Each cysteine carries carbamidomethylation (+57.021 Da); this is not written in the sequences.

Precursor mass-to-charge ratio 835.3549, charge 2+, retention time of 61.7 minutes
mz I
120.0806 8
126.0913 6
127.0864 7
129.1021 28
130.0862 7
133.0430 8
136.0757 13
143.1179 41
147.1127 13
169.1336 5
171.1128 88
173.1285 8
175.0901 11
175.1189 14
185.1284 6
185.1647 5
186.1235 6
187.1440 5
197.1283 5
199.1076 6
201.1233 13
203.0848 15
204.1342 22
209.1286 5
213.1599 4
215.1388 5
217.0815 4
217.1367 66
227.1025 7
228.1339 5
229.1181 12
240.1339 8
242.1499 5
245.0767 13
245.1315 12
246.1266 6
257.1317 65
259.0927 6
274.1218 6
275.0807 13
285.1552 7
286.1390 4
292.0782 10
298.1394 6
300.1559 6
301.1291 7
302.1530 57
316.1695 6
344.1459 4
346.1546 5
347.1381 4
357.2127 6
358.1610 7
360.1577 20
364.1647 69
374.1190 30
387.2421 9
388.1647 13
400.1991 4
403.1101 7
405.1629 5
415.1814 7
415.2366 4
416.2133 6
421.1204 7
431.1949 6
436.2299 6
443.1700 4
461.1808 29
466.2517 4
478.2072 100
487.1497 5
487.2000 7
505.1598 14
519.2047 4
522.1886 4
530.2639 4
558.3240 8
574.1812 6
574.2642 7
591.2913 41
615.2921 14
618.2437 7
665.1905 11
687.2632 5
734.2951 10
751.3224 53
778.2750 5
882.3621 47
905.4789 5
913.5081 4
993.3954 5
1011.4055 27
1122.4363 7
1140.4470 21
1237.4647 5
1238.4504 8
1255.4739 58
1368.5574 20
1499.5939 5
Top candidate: VAMIDEEMCINCGK - very high, 99%
Modifications: only the fixed ones
Molecular formula: C66H112N18O24S4
Intensity explained: 77%
Bond coverage: 12 of 13
Protein match: Dihydropyrimidine dehydrogenase [NADP(+)] (DPYD, Q12882)
Protein positions: 945-958
Observed mass: 1668.695 Da
Stretches of unproven order: V1-A2
Fragment assignments: y4 478.2072, b2 171.1128, y3 364.1647, MI-CO internal 217.1367, y10 1255.4739, b3 302.1530, y6 751.3224, y7 882.3621, y5 591.2913, a2 143.1179, DEE internal 374.1190, y4-NH3 461.1808, y1-H2O 129.1021, y8 1011.4055, y2 204.1342, y9 1140.4470, MID internal 360.1577, y11 1368.5574, AM internal 203.0848, DEEM internal 505.1598, CIN internal 388.1647, y1 147.1127, ID-CO internal 201.1233, DE internal 245.0767, NC internal 275.0807, MI internal 245.1315, ID internal 229.1181, AM-CO internal 175.0901, MC internal 292.0782, y6-NH3 734.2951, a4 387.2421, imm. C(cam) 133.0430, y10-NH3 1238.4504, y9-H2O 1122.4363, IDE internal 358.1610, EMC-H2O internal 403.1101, EMC internal 421.1204, IDEE internal 487.2000, y1-NH3 130.0862, y5-NH3 574.2642, y2-H2O 186.1235, AMID internal 431.1949, CI internal 274.1218, EE internal 259.0927, AMI internal 316.1695, CI-CO internal 246.1266, y8-H2O 993.3954, y12 1499.5939, y3-H2O 346.1546, IN internal 228.1339, MCI internal 405.1629, y10-H2O 1237.4647, b4 415.2366, DE-CO internal 217.0815, y3-NH3 347.1381, MCIN internal 519.2047, b5 530.2639

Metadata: The sample analysed here came from Homo sapiens. Conditions of this sample: clinical group: histologically normal; time: fetal; material: liver; extract: basic reversed-phase peptide fractionation; method: basic reversed-phase fractionation, LTQ Orbitrap Elite; fraction: 27. Fragmentation: HCD.